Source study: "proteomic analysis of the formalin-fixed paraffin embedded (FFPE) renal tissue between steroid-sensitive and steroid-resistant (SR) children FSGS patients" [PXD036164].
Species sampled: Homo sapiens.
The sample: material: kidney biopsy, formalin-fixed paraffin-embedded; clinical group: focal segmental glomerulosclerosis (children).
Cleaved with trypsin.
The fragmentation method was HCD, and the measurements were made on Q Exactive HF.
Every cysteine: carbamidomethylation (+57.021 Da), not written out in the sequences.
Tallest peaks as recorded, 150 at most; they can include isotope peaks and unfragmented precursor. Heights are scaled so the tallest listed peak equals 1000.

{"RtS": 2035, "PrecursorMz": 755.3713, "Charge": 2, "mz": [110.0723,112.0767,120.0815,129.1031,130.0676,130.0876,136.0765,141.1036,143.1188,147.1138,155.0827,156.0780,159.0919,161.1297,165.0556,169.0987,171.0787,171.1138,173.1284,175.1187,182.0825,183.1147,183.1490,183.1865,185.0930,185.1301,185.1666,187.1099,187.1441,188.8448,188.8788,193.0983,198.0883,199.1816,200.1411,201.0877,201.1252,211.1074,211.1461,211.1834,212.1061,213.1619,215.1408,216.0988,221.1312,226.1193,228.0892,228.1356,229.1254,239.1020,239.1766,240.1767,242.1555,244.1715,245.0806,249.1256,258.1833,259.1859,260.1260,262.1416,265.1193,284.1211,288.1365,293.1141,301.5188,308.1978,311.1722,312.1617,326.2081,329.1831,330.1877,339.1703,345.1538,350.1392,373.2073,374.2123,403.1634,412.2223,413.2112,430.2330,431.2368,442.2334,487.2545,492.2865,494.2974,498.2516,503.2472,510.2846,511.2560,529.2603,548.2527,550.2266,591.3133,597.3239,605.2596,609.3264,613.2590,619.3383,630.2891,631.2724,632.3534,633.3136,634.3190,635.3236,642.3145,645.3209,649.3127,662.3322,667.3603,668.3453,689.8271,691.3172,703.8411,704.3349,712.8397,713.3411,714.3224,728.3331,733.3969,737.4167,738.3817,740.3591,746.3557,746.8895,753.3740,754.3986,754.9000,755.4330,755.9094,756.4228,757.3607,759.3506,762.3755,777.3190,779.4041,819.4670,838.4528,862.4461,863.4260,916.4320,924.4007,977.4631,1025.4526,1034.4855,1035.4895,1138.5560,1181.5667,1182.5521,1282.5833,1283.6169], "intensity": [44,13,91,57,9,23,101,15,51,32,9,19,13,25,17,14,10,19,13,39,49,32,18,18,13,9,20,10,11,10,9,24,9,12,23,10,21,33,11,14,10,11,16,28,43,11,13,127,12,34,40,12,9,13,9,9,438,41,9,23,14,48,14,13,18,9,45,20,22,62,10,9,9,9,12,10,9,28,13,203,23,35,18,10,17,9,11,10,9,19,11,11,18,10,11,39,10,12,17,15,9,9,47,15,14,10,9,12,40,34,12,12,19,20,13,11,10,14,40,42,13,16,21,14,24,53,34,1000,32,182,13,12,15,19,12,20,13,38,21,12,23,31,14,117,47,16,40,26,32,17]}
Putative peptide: none found